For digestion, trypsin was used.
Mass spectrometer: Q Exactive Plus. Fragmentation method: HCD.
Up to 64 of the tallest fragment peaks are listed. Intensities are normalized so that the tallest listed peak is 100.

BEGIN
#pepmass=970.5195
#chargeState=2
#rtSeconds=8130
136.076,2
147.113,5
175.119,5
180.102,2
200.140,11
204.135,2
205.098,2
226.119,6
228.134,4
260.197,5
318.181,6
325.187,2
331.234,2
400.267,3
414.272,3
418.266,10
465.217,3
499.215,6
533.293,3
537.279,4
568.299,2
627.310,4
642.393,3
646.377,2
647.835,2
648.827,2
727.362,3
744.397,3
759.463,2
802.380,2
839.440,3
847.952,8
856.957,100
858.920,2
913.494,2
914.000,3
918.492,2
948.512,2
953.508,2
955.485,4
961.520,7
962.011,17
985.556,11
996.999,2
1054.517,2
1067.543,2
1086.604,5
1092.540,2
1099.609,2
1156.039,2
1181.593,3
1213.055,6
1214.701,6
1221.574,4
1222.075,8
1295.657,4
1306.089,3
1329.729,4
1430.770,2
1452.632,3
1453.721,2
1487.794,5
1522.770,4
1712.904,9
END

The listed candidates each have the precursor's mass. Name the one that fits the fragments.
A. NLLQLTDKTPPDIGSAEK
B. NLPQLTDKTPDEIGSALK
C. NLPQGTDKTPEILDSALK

Choose C, NLPQGTDKTPEILDSALK. How many b and y ions match? 5 for A, 12 for B and 22 for C.

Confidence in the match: high, 99%
Annotated peaks: 147.113 [y(1)]; 260.197 [y(2)]; 331.234 [y(3)]; 418.266 [y(4)]; 533.293 [y(5)]; 646.377 [y(6)]; 759.463 [y(7)]; 985.556 [y(9)]; 1086.604 [y(10)]; 1214.701 [y(11)]; 1329.729 [y(12)]; 1430.770 [y(13)]; 1487.794 [y(14)]; 744.397 [y(14)^2]; 1712.904 [y(16)]; 856.957 [y(16)^2]; 913.494 [y(17)^2]; 228.134 [b(2)]; 325.187 [b(3)]; 955.485 [b(9)]; 647.835 [b(12)^2]; 1522.770 [b(14)]; 847.952 [y(16)-H2O^2]; 200.140 [a(2)]; 961.520 [p-H2O^2]; 962.011 [p-NH3^2]; 226.119 [int PQ]; 499.215 [int PQGTD]; 568.299 [int PEILD]; 627.310 [int PQGTDK]; 914.000 [y(17)^2 M+1]